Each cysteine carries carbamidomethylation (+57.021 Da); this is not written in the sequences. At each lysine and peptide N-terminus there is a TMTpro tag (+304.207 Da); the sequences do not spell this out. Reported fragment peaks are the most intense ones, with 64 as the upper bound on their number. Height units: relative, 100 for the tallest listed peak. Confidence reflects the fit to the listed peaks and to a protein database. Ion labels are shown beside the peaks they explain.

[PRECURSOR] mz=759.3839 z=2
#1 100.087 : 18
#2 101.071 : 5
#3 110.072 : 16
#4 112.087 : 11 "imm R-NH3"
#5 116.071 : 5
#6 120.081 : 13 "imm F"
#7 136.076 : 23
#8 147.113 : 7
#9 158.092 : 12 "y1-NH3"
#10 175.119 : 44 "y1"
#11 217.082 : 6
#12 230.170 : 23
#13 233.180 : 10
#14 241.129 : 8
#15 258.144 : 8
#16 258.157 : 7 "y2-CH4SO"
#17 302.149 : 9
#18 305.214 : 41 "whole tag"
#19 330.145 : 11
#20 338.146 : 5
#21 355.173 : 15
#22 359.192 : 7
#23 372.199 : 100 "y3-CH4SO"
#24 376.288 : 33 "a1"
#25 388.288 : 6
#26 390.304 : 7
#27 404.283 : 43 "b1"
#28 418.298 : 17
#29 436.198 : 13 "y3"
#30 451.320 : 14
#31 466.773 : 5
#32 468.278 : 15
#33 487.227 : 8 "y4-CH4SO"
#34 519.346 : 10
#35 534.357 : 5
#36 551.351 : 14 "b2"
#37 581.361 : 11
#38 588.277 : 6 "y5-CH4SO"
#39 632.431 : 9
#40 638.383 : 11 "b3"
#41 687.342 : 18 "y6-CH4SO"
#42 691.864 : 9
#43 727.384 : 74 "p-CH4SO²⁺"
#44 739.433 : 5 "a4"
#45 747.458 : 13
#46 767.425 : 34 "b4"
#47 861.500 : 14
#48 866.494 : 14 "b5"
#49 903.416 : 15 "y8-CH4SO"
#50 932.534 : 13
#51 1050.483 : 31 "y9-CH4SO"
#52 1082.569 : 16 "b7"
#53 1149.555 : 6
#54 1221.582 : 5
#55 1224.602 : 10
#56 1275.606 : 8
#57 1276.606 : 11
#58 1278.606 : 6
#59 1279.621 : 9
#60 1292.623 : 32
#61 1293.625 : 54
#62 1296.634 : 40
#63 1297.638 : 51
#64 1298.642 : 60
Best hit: VFSEVTDNM(ox)R
Est. probability: 99%
Mods: oxidation on M9 | Chemical formula: C58[13C]7H105N15[15N]2O22S | Monoisotopic mass: 1516.7516 Da | Share of listed intensity explained: 48% | Source protein: Retinaldehyde dehydrogenase 3 (ALDH1A3, P47895) | Observed mass: 1516.753 Da | Termini: one end was not made by the enzyme | Order not shown by the fragments: T6-D7, N8-M9

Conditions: Material from Homo sapiens was analysed. The sample: strain: PC3; fraction: 8. Protease used: trypsin. Mass spectrometer: Q Exactive. Fragmentation method: HCD.